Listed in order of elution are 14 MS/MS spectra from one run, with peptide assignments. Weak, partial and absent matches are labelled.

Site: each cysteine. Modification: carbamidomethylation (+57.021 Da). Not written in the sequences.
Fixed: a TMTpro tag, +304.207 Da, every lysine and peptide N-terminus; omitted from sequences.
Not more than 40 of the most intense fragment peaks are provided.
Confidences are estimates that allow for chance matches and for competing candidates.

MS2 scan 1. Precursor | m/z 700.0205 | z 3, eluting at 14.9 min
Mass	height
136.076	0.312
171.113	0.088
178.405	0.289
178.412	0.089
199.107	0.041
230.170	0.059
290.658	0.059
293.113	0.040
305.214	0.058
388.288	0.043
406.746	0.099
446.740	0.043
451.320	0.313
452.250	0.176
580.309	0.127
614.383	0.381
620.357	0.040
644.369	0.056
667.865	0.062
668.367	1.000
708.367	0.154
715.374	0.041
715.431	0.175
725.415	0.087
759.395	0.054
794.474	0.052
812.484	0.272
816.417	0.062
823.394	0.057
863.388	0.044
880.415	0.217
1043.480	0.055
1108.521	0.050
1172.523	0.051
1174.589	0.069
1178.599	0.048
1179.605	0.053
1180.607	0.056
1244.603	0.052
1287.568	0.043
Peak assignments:
ion	m/z
y1+ +K	451.320
y2+ +Y	614.383
y3+ +T	715.431
y4+ +P	812.484
y4++	406.746
b1+ +M(ox)	452.250
b2+ +Q	580.309
b3+ +Q	708.367
b4+ +N(deam)	823.394
b5+ +G	880.415
b6+ +Y	1043.480
b7+ +E	1172.523
y4-H2O+	794.474
b3-CH4SO+	644.369
b4-CH4SO+	759.395
b5-CH4SO+	816.417
b5-NH3+	863.388
b7-CH4SO+	1108.521
int PT-CO	171.113
int PT	199.107
int YE	293.113
immonium Y	136.076
intact tag	305.214
Potential peptides:
  M(ox)QQN(deam)GYENPTYK 99%

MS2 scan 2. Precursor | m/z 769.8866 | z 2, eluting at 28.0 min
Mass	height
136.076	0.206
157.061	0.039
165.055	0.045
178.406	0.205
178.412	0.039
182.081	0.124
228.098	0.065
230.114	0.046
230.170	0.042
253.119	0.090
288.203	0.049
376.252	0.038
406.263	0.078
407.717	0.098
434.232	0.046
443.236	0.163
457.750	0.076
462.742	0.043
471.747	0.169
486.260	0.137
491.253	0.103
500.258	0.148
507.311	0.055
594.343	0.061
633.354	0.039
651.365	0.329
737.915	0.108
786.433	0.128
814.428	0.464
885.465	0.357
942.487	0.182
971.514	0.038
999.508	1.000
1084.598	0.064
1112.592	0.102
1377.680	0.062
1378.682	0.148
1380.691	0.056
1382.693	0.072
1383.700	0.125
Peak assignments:
ion	m/z
y1+ +Y	182.081
y2+ +A	253.119
b1+ +T	406.263
b2+ +T	507.311
b3+ +S	594.343
b4+ +G	651.365
b5+ +Y	814.428
b6+ +A	885.465
b7+ +G	942.487
b8+ +G	999.508
b9+ +L	1112.592
b4-H2O+	633.354
a5+	786.433
a8+	971.514
a9+	1084.598
immonium Y	136.076
Potential peptides:
  TTSGYAGGLSSAY 99%

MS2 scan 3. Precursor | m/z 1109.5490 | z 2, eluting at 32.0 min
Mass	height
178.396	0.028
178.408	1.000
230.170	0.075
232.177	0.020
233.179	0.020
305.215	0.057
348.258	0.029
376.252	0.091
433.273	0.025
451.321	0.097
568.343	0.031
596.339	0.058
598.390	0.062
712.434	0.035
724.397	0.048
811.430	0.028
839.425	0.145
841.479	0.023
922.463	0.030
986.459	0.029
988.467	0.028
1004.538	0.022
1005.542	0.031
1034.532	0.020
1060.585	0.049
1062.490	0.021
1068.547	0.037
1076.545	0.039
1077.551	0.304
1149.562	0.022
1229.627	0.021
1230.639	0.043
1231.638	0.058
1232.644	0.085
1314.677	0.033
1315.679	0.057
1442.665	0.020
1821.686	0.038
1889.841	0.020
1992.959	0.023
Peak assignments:
ion	m/z
y1+ +K	451.321
y2+ +F	598.390
y3+ +N	712.434
y4+ +E	841.479
y5+ +Y	1004.538
y7+ +PE	1230.639
b1+ +A	376.252
b2+ +G	433.273
b3+ +Y	596.339
b4+ +Q	724.397
b5+ +D	839.425
b6+ +M(ox)	986.459
b6-CH4SO+	922.463
a1+	348.258
a3+	568.343
a5+	811.430
p-CH4SO++	1076.545
intact tag	305.215
y5+ M+1	1005.542
y7+ M+1	1231.638
y7+ M+2	1232.644
Potential peptides:
  AGYQDM(ox)PEYENFK at M+2 99%

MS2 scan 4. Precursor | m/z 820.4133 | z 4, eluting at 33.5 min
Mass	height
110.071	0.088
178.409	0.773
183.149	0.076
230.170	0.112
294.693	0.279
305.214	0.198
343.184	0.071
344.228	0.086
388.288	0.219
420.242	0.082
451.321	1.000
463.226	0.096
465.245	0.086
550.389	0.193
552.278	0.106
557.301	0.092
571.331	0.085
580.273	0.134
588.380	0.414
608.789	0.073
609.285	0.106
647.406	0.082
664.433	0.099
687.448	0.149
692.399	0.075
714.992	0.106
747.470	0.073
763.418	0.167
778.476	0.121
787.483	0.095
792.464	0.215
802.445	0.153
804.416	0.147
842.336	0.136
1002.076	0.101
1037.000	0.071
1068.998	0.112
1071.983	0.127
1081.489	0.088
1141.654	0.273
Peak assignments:
ion	m/z
y1+ +K	451.321
y2+ +H	588.380
y2++	294.693
y3+ +V	687.448
y3++	344.228
y7+	1141.654
y7++	571.331
y8++ +K	787.483
y12++	1002.076
b1+ +C	465.245
b2+ +D	580.273
b4+ +M(ox)D	842.336
b13++	1068.998
y8-H2O++	778.476
a2+	552.278
int SNLK	747.470
immonium H	110.071
intact tag	305.214
Potential peptides:
  CDM(ox)DSTNMDSNLKPEEVVHK at M+1 85%

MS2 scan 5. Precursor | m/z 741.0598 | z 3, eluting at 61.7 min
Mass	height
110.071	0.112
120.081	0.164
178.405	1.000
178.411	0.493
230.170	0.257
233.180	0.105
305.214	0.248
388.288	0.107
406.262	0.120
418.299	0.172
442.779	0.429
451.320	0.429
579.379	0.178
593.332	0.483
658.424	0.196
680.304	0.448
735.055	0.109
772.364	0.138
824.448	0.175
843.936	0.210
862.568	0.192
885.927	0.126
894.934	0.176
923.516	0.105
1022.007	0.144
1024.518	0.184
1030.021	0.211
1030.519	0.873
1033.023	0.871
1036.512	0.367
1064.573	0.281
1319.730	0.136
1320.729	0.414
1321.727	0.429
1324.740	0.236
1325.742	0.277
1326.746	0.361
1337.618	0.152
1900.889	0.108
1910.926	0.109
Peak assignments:
ion	m/z
y1+ +K	451.320
y2+ +Q	579.379
y5+ +IAV	862.568
y7++ +WD(na)	593.332
y12++	843.936
b1+ +T	406.262
b7+	1036.512
p-H2O+++	735.055
intact tag	305.214
Potential peptides:
  TEGSLEDWDIAVQK, carrying a sodium ion in place of a proton (+21.982 Da) at an undetermined site 40%

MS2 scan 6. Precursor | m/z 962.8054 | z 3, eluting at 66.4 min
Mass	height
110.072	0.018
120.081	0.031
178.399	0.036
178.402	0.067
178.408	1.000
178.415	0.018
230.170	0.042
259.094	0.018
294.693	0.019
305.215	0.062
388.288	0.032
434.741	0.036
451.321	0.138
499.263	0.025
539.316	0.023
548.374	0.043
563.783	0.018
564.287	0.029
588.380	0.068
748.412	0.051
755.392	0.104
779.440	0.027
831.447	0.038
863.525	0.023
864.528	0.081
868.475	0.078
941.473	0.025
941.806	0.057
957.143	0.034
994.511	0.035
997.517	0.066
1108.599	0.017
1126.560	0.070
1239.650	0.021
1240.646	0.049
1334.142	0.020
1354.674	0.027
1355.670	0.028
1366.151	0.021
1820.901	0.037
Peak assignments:
ion	m/z
y1+ +K	451.321
y2+ +H	588.380
y2++	294.693
y3+ +C	748.412
b2+ +SF	539.316
b4+ +TD	755.392
b5+ +L	868.475
b6+ +E	997.517
b7+ +E	1126.560
b8+ +L	1239.650
b9+ +D	1354.674
y4-CH4SO+	831.447
y5-CH4SO+	994.511
immonium H	110.072
immonium F	120.081
intact tag	305.215
b8+ M+1	1240.646
b9+ M+1	1355.670
Potential peptides:
  SFTDLEELDETELYM(ox)CHK at M+2 99%

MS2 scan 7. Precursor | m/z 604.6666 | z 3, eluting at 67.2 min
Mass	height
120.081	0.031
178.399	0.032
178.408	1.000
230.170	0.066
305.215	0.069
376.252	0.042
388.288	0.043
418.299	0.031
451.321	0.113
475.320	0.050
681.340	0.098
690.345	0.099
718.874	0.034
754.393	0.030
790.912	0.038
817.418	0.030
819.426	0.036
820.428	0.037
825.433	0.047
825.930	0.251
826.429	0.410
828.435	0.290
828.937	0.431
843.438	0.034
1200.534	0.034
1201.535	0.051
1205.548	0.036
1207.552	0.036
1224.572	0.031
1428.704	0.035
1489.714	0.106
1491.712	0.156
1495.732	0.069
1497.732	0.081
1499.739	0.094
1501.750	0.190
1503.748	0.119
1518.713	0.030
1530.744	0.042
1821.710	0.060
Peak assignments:
ion	m/z
y1+ +K	451.321
y9++	718.874
b1+ +A	376.252
b2+ +V	475.320
y7-NH3+	1207.552
immonium F	120.081
intact tag	305.215
Potential peptides:
  AVLFCLSEDK + a sodium ion in place of a proton (+21.982 Da) (site open) 40%

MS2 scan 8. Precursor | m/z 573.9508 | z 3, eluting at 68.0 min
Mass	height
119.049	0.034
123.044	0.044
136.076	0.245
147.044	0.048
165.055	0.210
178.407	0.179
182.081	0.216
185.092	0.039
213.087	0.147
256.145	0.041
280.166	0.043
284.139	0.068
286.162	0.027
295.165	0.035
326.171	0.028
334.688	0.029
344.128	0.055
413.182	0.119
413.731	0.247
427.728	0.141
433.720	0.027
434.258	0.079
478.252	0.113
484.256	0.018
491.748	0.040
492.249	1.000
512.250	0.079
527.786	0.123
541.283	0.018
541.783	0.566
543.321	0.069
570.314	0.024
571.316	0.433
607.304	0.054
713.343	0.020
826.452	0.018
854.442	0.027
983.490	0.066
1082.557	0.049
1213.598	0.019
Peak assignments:
ion	m/z
y1+ +Y	182.081
y2+ +L	295.165
b1+ +E	434.258
b2+ +H	571.316
b2++	286.162
b3++ +P	334.688
b4+ +W	854.442
b4++	427.728
b5+ +E	983.490
b5++	492.249
b6+ +V	1082.557
b6++	541.783
b7+ +M	1213.598
b7++	607.304
b9++ +PD	713.343
a2+	543.321
a4+	826.452
int PD-CO	185.092
int PD	213.087
int PW-CO	256.145
int PW	284.139
int PDL	326.171
int MPD	344.128
int PWE	413.182
int PWEV	512.250
immonium Y	136.076
Potential peptides:
  EHPWEVMPDLY 99%

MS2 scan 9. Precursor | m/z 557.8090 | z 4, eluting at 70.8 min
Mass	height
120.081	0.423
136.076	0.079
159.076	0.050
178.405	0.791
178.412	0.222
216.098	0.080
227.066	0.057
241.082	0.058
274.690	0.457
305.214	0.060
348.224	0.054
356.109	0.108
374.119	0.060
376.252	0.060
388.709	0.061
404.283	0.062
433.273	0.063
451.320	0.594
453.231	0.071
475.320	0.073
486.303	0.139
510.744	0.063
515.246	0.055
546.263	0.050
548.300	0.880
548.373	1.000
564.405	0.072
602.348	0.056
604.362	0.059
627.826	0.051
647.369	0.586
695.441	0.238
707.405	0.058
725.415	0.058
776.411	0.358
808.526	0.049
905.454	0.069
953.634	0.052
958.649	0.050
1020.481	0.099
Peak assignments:
ion	m/z
y1+ +K	451.320
y2+ +P	548.373
y2++	274.690
y3+ +F	695.441
y3++	348.224
y4+ +I	808.526
b1+ +A	376.252
b2+ +G	433.273
b3+ +D	548.300
b4+ +V	647.369
b5+ +E	776.411
b6+ +E	905.454
b7+ +D	1020.481
int AS	159.076
int SQ	216.098
int EED-H2O	356.109
int EED	374.119
immonium F	120.081
intact tag	305.214
Potential peptides:
  AGDVEEDASQLIFPK at M+1 99%

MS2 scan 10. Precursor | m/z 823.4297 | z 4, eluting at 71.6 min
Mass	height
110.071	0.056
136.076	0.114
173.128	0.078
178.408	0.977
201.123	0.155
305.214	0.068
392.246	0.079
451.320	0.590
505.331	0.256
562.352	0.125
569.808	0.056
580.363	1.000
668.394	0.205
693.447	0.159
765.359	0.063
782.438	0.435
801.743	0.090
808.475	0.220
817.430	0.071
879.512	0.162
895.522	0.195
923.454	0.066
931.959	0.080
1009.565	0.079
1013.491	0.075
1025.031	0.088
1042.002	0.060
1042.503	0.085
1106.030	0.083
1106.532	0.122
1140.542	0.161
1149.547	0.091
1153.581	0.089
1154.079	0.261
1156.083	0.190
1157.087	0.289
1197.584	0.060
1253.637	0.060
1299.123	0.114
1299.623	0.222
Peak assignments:
ion	m/z
y1+ +K	451.320
y2+ +E	580.363
y3+ +I	693.447
y4+ +D	808.475
y5+ +A	879.512
b1+ +S	392.246
b2+ +I	505.331
b3+ +Y	668.394
b4+ +N	782.438
b5+ +L	895.522
b6+ +N	1009.565
b8+ +ED	1253.637
b13++	931.959
b14++ +Y	1013.491
b15++ +G	1042.002
b16++ +Q	1106.030
b17++ +S	1149.547
b20++ +LAD	1299.123
y2-H2O+	562.352
b13-NH3++	923.454
b17-H2O++	1140.542
b18-NH3++	1197.584
int SL-CO	173.128
int SL	201.123
immonium H	110.071
immonium Y	136.076
intact tag	305.214
b15++ M+1	1042.503
b16++ M+1	1106.532
b20++ M+1	1299.623
Potential peptides:
  SIYNLNEDEELTHYGQSLADIEK at M+1 90%

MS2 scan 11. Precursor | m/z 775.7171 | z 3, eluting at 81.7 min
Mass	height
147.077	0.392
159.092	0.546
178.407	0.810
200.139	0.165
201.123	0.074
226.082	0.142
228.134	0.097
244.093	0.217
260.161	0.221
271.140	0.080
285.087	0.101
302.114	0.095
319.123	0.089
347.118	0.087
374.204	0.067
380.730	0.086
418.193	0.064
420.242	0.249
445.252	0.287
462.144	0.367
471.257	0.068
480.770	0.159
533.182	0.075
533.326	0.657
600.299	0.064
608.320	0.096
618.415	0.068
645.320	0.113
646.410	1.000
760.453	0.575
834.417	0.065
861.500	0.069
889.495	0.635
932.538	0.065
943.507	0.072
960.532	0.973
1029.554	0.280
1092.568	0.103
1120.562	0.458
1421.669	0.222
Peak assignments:
ion	m/z
y1+ +Q	147.077
y2+ +L	260.161
y3+ +N	374.204
b1+ +D	420.242
b2+ +L	533.326
b3+ +I	646.410
b4+ +N	760.453
b5+ +E	889.495
b6+ +A	960.532
b7+ +C	1120.562
b9+ +WD	1421.669
y6-NH3+	600.299
b6-NH3+	943.507
a3+	618.415
a5+	861.500
a6+	932.538
a7+	1092.568
int IN-CO	200.139
int IS	201.123
int NE-H2O	226.082
int IN	228.134
int NE	244.093
int GVN	271.140
int WD	302.114
int SSSG	319.123
int CW	347.118
int CWD	462.144
int ACWD	533.182
immonium W	159.092
Potential peptides:
  DLINEACWDISSSGVNLQ 99%

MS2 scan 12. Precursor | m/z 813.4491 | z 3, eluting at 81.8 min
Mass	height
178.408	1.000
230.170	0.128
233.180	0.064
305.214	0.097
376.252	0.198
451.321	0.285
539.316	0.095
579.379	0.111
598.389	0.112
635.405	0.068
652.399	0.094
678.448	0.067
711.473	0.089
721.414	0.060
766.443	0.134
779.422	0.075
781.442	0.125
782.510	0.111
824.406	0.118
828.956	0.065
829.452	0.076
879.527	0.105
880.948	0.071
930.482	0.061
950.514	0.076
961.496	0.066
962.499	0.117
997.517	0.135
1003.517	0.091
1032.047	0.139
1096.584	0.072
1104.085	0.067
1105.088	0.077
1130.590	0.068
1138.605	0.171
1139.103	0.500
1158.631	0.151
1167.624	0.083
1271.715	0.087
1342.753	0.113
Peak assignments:
ion	m/z
y1+ +K	451.321
y2+ +Q	579.379
y3+ +V	678.448
y7+	1158.631
y8+ +I	1271.715
y9+ +A	1342.753
y10++ +V	721.414
y12++ +SE	829.452
y14++ +LE	950.514
y15++ +Y	1032.047
b1+ +A	376.252
b2+ +Y	539.316
b3+ +L	652.399
b4+ +E	781.442
b6+ +SE	997.517
b7+ +V	1096.584
b8+ +A	1167.624
intact tag	305.214
Potential peptides:
  AYLESEVAISEELVQK + a sodium ion in place of a proton (+21.982 Da) (site open) 90%

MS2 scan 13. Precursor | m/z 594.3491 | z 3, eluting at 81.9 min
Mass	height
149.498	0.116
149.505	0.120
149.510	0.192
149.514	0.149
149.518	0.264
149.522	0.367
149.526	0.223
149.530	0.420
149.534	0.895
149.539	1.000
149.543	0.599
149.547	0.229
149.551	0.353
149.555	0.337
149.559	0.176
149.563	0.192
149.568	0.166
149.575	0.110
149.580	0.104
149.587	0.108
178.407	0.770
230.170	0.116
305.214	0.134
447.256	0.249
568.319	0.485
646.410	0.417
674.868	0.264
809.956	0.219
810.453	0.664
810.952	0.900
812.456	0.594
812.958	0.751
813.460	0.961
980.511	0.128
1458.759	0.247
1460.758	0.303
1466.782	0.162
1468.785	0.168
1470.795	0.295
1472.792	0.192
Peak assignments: none
Potential peptides: unidentified

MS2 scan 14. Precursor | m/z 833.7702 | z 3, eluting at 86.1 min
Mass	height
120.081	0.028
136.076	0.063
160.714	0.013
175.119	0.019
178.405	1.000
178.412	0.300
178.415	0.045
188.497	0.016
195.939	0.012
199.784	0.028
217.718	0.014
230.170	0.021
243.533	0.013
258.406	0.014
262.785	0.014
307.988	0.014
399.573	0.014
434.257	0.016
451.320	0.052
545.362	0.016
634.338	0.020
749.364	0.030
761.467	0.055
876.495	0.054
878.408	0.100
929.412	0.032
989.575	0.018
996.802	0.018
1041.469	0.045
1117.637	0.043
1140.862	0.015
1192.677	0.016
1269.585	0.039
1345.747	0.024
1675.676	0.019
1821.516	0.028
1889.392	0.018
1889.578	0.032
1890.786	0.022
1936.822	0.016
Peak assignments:
ion	m/z
y1+ +R	175.119
y7+	761.467
y8+ +N(deam)	876.495
y9+ +L	989.575
y11+ +GA	1117.637
y13+ +DI	1345.747
b1+ +E	434.257
b3+ +EA	634.338
b4+ +D	749.364
b5+ +E	878.408
b6+ +Y	1041.469
b8+ +ID	1269.585
immonium F	120.081
immonium Y	136.076
Potential peptides:
  EEADEYIDIGALN(deam)GIFVLGR 99%

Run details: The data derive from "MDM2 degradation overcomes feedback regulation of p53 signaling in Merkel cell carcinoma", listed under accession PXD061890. Source species: Homo sapiens. Cleavage enzyme: trypsin. Instrument used: Orbitrap Fusion Lumos. Fragmentation used: HCD.